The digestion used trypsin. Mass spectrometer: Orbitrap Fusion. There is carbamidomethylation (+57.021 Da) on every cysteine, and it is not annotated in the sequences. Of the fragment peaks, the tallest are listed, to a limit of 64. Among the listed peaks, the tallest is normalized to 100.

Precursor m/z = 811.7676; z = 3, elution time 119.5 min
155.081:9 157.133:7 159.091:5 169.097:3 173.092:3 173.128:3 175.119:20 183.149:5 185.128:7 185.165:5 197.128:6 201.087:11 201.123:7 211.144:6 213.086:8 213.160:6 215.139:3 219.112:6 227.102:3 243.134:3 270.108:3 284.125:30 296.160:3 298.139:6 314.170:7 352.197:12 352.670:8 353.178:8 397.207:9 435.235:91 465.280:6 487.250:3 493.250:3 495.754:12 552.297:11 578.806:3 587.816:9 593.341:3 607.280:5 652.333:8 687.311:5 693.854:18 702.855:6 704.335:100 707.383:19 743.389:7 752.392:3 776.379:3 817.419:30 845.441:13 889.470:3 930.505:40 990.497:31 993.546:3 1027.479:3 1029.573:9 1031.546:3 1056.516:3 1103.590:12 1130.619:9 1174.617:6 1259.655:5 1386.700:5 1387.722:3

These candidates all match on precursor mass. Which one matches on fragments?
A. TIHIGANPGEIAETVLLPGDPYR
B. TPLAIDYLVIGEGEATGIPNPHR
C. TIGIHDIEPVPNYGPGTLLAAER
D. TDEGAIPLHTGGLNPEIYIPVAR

Answer A: TIHIGANPGEIAETVLLPGDPYR.

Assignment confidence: highly likely, 90%
Explained peaks: internal PG at 155.081 | internal IA-CO at 157.133 | internal AE-CO at 173.092 | internal TV-CO at 173.128 | y1 at 175.119 | internal LP-CO at 183.149 | internal IA at 185.128 | internal VL-CO at 185.165 | b2-H2O at 197.128 | internal AE at 201.087 | internal TV at 201.123 | internal LP at 211.144 | internal DP at 213.086 | internal VL at 213.160 | b2 at 215.139 | internal EI at 243.134 | internal PGD at 270.108 | internal PGE at 284.125 | internal EIA-H2O at 296.160 | internal EIA at 314.170 | b3 at 352.197 | y6++ at 352.670 | internal PGEI at 397.207 | y3 at 435.235 | b4 at 465.280 | b10++ at 495.754 | b11++ at 552.297 | b12-H2O++ at 578.806 | b12++ at 587.816 | b6 at 593.341 | y5 at 607.280 | b13++ at 652.333 | y6-NH3 at 687.311 | b14-H2O++ at 693.854 | b14++ at 702.855 | y6 at 704.335 | b7 at 707.383 | b15-H2O++ at 743.389 | b15++ at 752.392 | y7 at 817.419 | y8 at 930.505 | b10 at 990.497 | y9 at 1029.573 | b11 at 1103.590 | y10 at 1130.619 | b12 at 1174.617 | y11 at 1259.655 | b14-H2O at 1386.700